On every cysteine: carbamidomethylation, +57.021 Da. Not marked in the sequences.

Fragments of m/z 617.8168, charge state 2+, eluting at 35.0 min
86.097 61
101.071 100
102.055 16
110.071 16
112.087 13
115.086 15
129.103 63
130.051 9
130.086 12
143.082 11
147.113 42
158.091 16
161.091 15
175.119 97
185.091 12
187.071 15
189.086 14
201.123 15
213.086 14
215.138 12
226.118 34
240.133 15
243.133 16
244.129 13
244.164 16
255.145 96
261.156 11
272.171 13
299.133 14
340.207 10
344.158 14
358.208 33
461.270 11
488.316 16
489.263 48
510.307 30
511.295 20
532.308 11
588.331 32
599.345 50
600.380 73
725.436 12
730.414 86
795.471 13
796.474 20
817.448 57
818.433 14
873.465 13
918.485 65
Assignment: TSQTSPTASLNK (0.99)
Modified residues: none; Theoretical neutral mass: 1233.6201 Da; Precursor error: -0.8 ppm; Explained intensity: 40%; Bonds covered: 8 of 11; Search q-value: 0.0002; Order not shown by the fragments: T1-S2, P6-T7, S9-L10
Assigned peaks:
86.097 61 immonium L/I
101.071 100 immonium Q
102.055 16 none
110.071 16 none
112.087 13 none
115.086 15 none
129.103 63 y1-H2O
130.051 9 none
130.086 12 y1-NH3
143.082 11 none
147.113 42 y1
158.091 16 none
161.091 15 a2
175.119 97 none
185.091 12 none
187.071 15 none
189.086 14 b2
201.123 15 none
213.086 14 none
215.138 12 none
226.118 34 none
240.133 15 none
243.133 16 none
244.129 13 y2-NH3
244.164 16 none
255.145 96 none
261.156 11 y2
272.171 13 none
299.133 14 b3-H2O
340.207 10 none
344.158 14 none
358.208 33 none
461.270 11 y4
488.316 16 none
489.263 48 none
510.307 30 none
511.295 20 none
532.308 11 y5
588.331 32 none
599.345 50 none
600.380 73 none
725.436 12 none
730.414 86 y7
795.471 13 none
796.474 20 none
817.448 57 y8
818.433 14 none
873.465 13 none
918.485 65 y9

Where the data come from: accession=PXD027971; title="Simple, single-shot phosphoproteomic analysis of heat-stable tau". Organisms in this study: Macaca mulatta and Rattus norvegicus. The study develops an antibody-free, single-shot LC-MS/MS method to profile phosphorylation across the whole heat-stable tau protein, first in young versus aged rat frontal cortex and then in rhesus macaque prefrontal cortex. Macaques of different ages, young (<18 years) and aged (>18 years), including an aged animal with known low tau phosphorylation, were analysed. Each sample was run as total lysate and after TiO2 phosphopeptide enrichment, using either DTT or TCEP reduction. The sample: material: dorsolateral prefrontal cortex; time: 19.5 years of age; age group: aged, low tau phosphorylation; extract: heat-stable fraction, total lysate (unenriched). Cleaved with trypsin. Instrument for these spectra: Q Exactive.